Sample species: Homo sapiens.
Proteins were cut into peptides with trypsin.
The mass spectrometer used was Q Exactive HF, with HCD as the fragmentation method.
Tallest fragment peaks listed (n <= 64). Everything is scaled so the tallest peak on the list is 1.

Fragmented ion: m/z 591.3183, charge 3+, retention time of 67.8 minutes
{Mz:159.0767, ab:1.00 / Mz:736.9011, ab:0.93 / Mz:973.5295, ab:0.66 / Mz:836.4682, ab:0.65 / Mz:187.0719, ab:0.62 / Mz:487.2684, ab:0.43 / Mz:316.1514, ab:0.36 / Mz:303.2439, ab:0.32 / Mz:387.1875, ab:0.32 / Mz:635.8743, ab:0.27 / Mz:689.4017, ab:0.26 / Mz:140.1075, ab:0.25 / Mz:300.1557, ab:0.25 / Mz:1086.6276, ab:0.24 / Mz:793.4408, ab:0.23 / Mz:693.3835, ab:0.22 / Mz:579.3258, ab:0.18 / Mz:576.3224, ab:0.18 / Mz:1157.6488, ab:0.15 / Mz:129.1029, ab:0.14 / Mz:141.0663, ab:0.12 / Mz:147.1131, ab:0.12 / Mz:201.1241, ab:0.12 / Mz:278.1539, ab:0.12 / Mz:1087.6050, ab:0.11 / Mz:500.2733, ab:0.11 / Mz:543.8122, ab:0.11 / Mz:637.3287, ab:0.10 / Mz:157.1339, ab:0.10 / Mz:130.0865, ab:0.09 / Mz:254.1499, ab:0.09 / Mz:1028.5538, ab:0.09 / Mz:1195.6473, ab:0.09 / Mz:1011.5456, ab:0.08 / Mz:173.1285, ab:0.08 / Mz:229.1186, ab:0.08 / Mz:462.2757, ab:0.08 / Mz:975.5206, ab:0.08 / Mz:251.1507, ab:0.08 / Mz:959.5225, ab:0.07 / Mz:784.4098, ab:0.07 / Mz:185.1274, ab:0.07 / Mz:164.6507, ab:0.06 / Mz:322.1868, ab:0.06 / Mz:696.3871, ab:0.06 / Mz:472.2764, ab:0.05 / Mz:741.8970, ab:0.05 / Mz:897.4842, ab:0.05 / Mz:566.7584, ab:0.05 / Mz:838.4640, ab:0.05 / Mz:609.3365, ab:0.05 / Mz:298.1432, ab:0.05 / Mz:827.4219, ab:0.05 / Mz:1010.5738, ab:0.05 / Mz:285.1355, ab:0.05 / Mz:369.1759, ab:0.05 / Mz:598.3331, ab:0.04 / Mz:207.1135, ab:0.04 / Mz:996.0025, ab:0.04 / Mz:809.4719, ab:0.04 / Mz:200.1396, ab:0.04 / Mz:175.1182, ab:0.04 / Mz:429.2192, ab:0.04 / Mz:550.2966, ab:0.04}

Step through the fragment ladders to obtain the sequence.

The precursor appears at m/z 591.3183 with charge 3+; its neutral mass is 1770.933 Da.

We read the y series from the C-terminus, starting from water plus a proton (19.018):
y1 147.1131: +128.0953 = K
y2 278.1539: +131.0408 = M
y? 462.2757: +184.1218 = a gap that may be A + L/I (this step gives no order)
y? 576.3224: +114.0467 = N
y? 689.4017: +113.0793 = L/I
y? 836.4682: +147.0665 = F
y? 973.5295: +137.0613 = H
y? 1157.6488: +184.1193 = a gap that may be A + L/I (this step gives no order)
What is left from the last y ion to MH+: 614.29 = a gap (residues unknown)

b-ion series, N-terminus onward, starting at 1.007 (a proton):
b? 187.0719: +186.0646 = a gap that may be W, or A + D, or E + G (this step gives no order)
b? 300.1557: +113.0838 = L/I
b? 387.1875: +87.0318 = S

Across the two ladders, b 387.1875 to the complement of y 1157.6488: 228.11 = a gap that may be D + L/I, or E + V, or M + P (this step gives no order)

From these steps alone: [gap 186.0646]LS[gap 228.11][gap 184.1193]HFLN[gap 184.1218]MK. Leu and Ile weigh the same, so both are written L.

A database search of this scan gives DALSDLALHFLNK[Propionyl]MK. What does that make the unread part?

186.0646 Da is DA, whose residues add up to 186.064.
228.11 Da is DL, whose residues add up to 228.111.
184.1193 Da is AL, whose residues add up to 184.121.
184.1218 Da is K[Propionyl], whose residues add up to 184.121.
Total: 1770.934 Da calculated, 1770.933 Da from the precursor.

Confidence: 0.90
Matched peaks: 129.1029 is y1-18 | 130.0865 is y1-17 | 147.1131 is y1 | 157.1339 is internal-AL-28 | 159.0767 is a2 | 173.1285 is internal-LS-28 | 185.1274 is internal-AL | 187.0719 is b2 | 201.1241 is internal-LS | 229.1186 is internal-DL | 251.1507 is internal-LH | 278.1539 is y2 | 285.1355 is internal-HF | 300.1557 is b3 | 316.1514 is internal-LSD | 322.1868 is internal-ALH | 369.1759 is b4-18 | 387.1875 is b4 | 462.2757 is y3 | 487.2684 is y7^2 | 543.8122 is y8^2 | 576.3224 is y4 | 579.3258 is y9^2 | 635.8743 is y10^2 | 689.4017 is y5 | 693.3835 is y11^2 | 736.9011 is y12^2 | 793.4408 is y13^2 | 836.4682 is y6 | 973.5295 is y7 | 1157.6488 is y9